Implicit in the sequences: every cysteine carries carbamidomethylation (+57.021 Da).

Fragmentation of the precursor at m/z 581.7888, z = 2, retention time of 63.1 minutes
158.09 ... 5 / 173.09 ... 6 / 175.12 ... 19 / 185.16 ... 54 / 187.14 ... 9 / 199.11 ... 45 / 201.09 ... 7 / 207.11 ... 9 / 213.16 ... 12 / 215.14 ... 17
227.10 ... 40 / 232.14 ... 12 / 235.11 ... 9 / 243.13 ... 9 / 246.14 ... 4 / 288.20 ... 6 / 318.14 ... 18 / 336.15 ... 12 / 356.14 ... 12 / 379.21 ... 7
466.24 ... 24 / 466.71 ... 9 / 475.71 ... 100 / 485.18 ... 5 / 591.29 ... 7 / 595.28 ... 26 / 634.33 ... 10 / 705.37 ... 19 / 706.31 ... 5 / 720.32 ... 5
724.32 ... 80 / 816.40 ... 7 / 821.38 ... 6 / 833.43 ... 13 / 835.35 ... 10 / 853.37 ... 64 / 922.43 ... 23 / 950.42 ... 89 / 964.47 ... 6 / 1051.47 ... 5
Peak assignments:
y(1) 175.12
y(3) 379.21
y(4) 466.24
y(5) 595.28
y(6) 724.32
y(7) 853.37
y(8) 950.42
y(8)++ 475.71
b(2) 213.16
y(1)-NH3 158.09
y(6)-H2O 706.31
y(7)-H2O 835.35
y(8)-H2O++ 466.71
a(2) 185.16
internal PE-CO 199.11
internal PE 227.10
internal PEE 356.14
Proposed peptide: LVPEEESGFR (99%)
Modifications: none | Theoretical neutral mass: 1161.5666 Da | Matched intensity: 73% | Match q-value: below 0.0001 | Protein: Deoxyguanosinetriphosphate triphosphohydrolase-like protein (SPO2505, Q5LQI5) | Position in protein: 17-26 | Species: Ruegeria pomeroyi | Measured neutral mass: 1161.563 Da | Order not shown by the fragments: L1-V2, G8-F9
Likely co-fragmented peptide: EAMQANMTLR, charge 2, m/z 582.78; its peaks: b(2) 201.09, y(2) 288.20, y(5) 634.33, y(6) 705.37, y(7) 833.43, y(8) 964.47

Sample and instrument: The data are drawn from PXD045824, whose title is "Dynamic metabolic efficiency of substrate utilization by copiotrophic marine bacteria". Species in the dataset: Alteromonas macleodii and Ruegeria pomeroyi DSS-3. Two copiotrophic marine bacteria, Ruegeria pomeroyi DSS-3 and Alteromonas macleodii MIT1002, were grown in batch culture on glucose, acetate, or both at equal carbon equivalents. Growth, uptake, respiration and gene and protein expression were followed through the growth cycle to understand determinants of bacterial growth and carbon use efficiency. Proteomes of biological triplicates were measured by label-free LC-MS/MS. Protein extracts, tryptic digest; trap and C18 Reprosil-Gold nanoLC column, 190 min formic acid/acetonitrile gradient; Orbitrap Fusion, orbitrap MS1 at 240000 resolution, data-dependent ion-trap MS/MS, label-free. Experimental condition: strain: DSS-3; material: cells; medium: acetate. Protease for the digest: trypsin. Acquisition instrument: Orbitrap Fusion.